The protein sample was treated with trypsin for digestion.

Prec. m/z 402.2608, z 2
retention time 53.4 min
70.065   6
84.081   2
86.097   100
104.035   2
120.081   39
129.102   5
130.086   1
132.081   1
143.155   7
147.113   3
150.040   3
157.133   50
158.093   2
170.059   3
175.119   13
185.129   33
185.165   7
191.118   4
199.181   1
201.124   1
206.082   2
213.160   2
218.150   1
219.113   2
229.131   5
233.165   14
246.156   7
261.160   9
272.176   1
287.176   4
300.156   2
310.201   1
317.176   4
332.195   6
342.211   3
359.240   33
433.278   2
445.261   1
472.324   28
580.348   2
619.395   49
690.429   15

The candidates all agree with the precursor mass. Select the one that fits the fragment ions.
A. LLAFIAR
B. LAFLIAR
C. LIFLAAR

B (LAFLIAR). Matched b and y ions per candidate: 4 for A, 9 for B and 3 for C.

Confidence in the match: 99%
Explained peaks: {"175.119": "y1", "246.156": "y2", "359.240": "y3", "472.324": "y4", "619.395": "y5", "310.201": "y5^2", "690.429": "y6", "185.129": "b2", "332.195": "b3", "158.093": "y1-17", "229.131": "y2-17", "342.211": "y3-17", "157.133": "a2", "191.118": "int. AF-28", "219.113": "int. AF", "233.165": "int. FL-28", "261.160": "int. FL", "86.097": "Imm-L/I", "120.081": "Imm-F"}